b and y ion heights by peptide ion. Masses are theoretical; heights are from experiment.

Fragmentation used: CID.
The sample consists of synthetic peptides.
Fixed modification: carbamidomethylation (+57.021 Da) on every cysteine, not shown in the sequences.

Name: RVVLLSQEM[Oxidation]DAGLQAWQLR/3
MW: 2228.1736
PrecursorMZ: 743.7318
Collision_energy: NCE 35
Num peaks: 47
234.668 1 b4++
256.177 2 b2
288.203 14 y2
337.193 1 y5++
355.245 5 b3
401.222 6 y6++
416.262 28 y3
463.277 2 b8++
468.329 5 b4
486.275 3 y8++
536.795 2 b9++
579.307 4 y10++
581.413 17 b5
594.308 12 b10++
602.341 62 y4
629.827 39 b11++
652.824 5 y11++
658.337 34 b12++
668.445 9 b6
673.378 49 y5
714.879 50 b13++
717.346 10 y12++
778.909 44 b14++
781.375 3 y13++
796.504 5 b7
801.437 43 y6
814.427 100 b15++
824.891 13 y14++
881.433 3 y15++
907.467 52 b16++
914.521 8 y7
925.547 4 b8
937.975 3 y16++
971.496 77 b17++
971.542 77 y8
1028.038 49 b18++
1037.043 2 y18++
1042.579 6 y9
1072.582 3 b9
1157.606 6 y10
1187.609 3 b10
1258.646 3 b11
1304.642 1 y11
1315.667 4 b12
1428.752 3 b13
1433.684 1 y12
1627.847 1 b15

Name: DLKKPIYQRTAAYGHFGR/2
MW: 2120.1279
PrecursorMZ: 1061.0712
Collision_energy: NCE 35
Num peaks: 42
357.213 1 b3
379.209 1 y3
485.308 1 b4
516.268 1 y4
568.291 1 y10++
573.289 1 y5
582.361 1 b5
622.362 1 b10++
632.321 1 y11++
695.445 1 b6
713.852 1 y12++
736.353 2 y6
770.394 1 y13++
774.930 1 b13++
803.441 1 b14++
807.390 2 y7
818.921 8 y14++
858.508 1 b7
871.970 1 b15++
878.427 3 y8
882.968 4 y15++
945.505 2 b16++
947.016 3 y16++
974.015 2 b17++
979.474 5 y9
986.567 2 b8
1003.558 100 y17++
1135.576 1 y10
1142.668 1 b9
1243.716 1 b10
1263.634 1 y11
1314.753 1 b11
1385.790 1 b12
1426.698 1 y12
1539.781 1 y13
1548.853 1 b13
1605.875 1 b14
1636.834 1 y14
1742.934 1 b15
1764.929 1 y15
1890.002 1 b16
1947.024 2 b17

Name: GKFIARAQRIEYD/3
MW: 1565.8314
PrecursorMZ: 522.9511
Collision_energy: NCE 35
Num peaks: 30
167.100 1 b3++
186.124 3 b2
259.160 1 b5++
297.108 1 y2
333.192 2 b3
337.211 1 b6++
348.172 1 y5++
372.729 1 b7++
412.201 2 y6++
426.151 1 y3
436.759 1 b8++
446.276 2 b4
447.719 3 y7++
514.809 11 b9++
517.313 3 b5
539.235 1 y4
561.289 7 y9++
571.351 1 b10++
617.831 20 y10++
635.873 3 b11++
673.414 1 b6
691.365 100 y11++
695.336 1 y5
717.404 5 b12++
744.452 1 b7
755.412 1 y12++
823.394 1 y6
872.510 1 b8
894.432 1 y7
1270.738 1 b11

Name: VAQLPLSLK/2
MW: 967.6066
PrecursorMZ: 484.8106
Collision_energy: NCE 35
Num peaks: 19
147.113 5 y1
171.113 16 b2
260.197 2 y2
279.186 11 y5++
299.171 36 b3
335.729 1 y6++
347.229 7 y3
399.758 100 y7++
412.255 27 b4
435.276 22 y8++
460.313 3 y4
509.308 1 b5
557.366 85 y5
622.392 4 b6
670.450 83 y6
709.424 2 b7
798.508 82 y7
822.508 24 b8
869.545 13 y8

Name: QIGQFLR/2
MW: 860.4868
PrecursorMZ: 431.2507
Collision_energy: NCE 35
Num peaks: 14
175.119 58 y1
242.150 26 b2
282.169 18 y4++
288.203 69 y2
299.171 20 b3
310.679 32 y5++
367.221 8 y6++
427.230 1 b4
435.271 57 y3
563.330 7 y4
574.298 15 b5
620.352 100 y5
687.382 20 b6
733.436 6 y6